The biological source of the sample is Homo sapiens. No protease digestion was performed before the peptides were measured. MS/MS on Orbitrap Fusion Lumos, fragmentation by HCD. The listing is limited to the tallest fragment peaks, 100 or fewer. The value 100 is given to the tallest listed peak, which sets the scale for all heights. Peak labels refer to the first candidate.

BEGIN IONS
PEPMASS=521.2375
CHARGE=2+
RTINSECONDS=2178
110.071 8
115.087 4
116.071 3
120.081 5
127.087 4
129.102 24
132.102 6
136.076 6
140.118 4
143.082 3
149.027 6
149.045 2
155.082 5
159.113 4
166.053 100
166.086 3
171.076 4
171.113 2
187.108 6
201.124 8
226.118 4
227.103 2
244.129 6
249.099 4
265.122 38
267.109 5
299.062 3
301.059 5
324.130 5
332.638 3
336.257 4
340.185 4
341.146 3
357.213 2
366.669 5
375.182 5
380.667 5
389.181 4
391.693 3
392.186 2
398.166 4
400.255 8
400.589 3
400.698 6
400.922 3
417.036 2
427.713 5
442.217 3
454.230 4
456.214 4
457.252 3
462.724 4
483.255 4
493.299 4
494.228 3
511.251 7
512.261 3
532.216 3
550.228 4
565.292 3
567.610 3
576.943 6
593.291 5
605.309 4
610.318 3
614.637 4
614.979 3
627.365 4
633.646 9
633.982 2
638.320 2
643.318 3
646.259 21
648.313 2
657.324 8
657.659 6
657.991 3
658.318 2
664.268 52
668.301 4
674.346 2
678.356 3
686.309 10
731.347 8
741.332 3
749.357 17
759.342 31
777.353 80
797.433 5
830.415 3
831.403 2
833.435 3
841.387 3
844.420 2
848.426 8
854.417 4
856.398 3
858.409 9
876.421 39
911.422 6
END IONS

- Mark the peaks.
  110.071  H immonium
127.087  int GP-CO
155.082  int GP
166.053  y1
201.124  y2-CH4SO
227.103  int PE
249.099  b2-H2O
265.122  y2
267.109  b2
324.130  b3
332.638  b6++
341.146  int PEN
380.667  b7-NH3++
389.181  b7++
398.166  int GPEN
454.230  int PENI
532.216  b5-H2O
550.228  b5
646.259  b6-H2O
664.268  b6
749.357  a7
759.342  b7-H2O
777.353  b7
848.426  a8
858.409  b8-H2O
876.421  b8

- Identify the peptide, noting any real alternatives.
  EHGPENIVM(+15.99), probability 99%

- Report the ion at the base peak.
  mz=166.053; ion=y1; description=the last residue (M), charge 1+

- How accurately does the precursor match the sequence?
  The mass error is +0.7 ppm, as the calculated m/z is 521.2371.

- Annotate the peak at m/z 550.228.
  The peak at m/z 550.228 is assigned to b5, which represents the first 5 residues (EHGPE), charge 1+.